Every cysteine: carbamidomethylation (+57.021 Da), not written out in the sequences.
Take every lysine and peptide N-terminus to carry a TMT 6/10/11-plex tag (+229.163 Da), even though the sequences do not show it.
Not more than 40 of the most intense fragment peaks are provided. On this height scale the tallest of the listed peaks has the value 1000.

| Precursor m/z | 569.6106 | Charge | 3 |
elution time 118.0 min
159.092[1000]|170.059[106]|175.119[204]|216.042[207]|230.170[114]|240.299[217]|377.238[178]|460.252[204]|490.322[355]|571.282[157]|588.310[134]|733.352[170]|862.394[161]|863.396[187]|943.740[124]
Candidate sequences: {"FIY[+79.9663]EAWQGVER": "very high, 99%"}
Calculated mass: 1705.8068 Da
Precursor error: +1.8 ppm
Share of listed intensity explained: 82%
Backbone bonds with an ion: 7 of 10
Precursor neutral mass: 1705.810 Da
Stretches of unproven order: A5-W6, G8-E10
Ion assignments:
159.092 immonium W
175.119 y1+
216.042 immonium Y(ph)
230.170 whole tag
377.238 b1+
460.252 y4+
490.322 b2+
571.282 y5-NH3+
588.310 y5+
733.352 b3+
862.394 b4+

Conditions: The sample under study is from Homo sapiens. enzyme=trypsin. Instrument used: Q Exactive. Fragmentation used: HCD.